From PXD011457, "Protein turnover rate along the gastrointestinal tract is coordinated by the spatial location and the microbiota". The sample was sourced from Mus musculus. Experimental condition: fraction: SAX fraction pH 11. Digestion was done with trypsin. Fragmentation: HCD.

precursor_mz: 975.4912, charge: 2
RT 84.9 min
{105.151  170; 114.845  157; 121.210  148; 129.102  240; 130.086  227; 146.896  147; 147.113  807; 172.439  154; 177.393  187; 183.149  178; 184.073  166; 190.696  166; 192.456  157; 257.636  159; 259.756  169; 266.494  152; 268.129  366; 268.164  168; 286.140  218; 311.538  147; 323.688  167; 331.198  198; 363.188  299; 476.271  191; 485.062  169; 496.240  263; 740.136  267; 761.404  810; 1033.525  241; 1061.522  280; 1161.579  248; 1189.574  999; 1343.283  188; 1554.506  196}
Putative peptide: EAGC[Carbamidomethyl]RFINLQPSTLTDK (90%)
Mods: carbamidomethylation on C4
Error: +0.1 ppm
Bonds covered: 5 of 16
Source protein: Outer mitochondrial transmembrane helix translocase (Atad1, Q9D5T0)
Location: 149-165
Taxon: Mus musculus
Observed mass: 1948.968 Da
Order taken from the database: E1-L9, P11-T13, T15-D16
Peak identities:
* 129.102 = y1-H2O
* 130.086 = y1-NH3
* 147.113 = y1
* 268.129 = internal-PST-H2O
* 286.140 = internal-PST
* 363.188 = y3
* 476.271 = y4
* 761.404 = y7
* 1033.525 = a9
* 1061.522 = b9
* 1161.579 = a10
* 1189.574 = b10